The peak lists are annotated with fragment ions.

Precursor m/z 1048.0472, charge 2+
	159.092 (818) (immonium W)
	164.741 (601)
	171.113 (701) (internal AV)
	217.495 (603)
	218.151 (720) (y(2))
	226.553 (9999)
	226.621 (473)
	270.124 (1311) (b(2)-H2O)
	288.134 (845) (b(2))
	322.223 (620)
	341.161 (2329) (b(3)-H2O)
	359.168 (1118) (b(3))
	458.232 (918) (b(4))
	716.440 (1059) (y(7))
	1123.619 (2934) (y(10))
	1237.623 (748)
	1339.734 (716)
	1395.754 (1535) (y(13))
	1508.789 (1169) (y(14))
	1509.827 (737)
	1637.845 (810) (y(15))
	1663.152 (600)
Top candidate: WTAVELGTNPFYNGTILAK
Reliability: highly likely, 90%
Mods: none | Molecular formula: C98H147N23O28 | Bond coverage: 8 of 18 | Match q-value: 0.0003 | Stretches of unproven order: W1-T2, G7-N9, P10-Y12, N13-L17, A18-K19

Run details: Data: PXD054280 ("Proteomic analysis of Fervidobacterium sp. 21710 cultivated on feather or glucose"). Sample conditions: organism: Fervidobacterium sp; strain: DSM 21710; genome: CP126500. Digestion enzyme: trypsin. Spectra from Orbitrap Exploris 480.